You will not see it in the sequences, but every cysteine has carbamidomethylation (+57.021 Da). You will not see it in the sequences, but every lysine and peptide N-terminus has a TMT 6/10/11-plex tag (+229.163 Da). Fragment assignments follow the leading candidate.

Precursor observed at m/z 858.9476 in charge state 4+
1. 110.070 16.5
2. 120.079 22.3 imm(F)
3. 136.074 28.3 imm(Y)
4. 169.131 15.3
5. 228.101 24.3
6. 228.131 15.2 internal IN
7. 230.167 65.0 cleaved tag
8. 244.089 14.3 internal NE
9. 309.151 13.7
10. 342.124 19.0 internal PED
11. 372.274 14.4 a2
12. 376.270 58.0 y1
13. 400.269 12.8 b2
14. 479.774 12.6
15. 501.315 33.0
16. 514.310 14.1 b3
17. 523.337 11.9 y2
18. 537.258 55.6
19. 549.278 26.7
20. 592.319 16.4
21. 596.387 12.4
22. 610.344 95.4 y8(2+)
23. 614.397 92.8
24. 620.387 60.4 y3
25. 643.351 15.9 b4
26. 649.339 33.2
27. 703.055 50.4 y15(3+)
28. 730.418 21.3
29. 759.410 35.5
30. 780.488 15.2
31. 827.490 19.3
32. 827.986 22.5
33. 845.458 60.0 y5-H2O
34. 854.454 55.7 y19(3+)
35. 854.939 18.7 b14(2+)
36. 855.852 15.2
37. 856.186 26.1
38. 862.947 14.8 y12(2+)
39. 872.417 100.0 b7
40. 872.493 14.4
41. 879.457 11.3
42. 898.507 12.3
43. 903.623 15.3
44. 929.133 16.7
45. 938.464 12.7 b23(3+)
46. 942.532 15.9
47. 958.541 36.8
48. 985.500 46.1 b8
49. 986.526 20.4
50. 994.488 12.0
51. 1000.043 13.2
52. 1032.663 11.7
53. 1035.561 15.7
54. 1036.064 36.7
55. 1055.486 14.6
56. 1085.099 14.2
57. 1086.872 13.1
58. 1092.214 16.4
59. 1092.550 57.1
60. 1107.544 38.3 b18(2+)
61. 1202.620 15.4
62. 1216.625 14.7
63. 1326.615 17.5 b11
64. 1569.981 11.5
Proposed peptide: GINEGGDLPEDLLRNLYDSIRNEPFK (confidence 90%)
Modifications: only the fixed ones; Error: -13.9 ppm; Bonds covered: 11 of 25; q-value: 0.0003; Species: Mus musculus; Neutral mass: 3431.761 Da

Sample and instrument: The analysed material came from Mus musculus. Sample details: run type: fraction series; material: striatum; mixed conditions: vehicle + L-dopa and sitagliptin + L-dopa; fraction: fraction 09. Proteins were digested with trypsin. Fragment spectra were generated by HCD and measured on Orbitrap Exploris 240.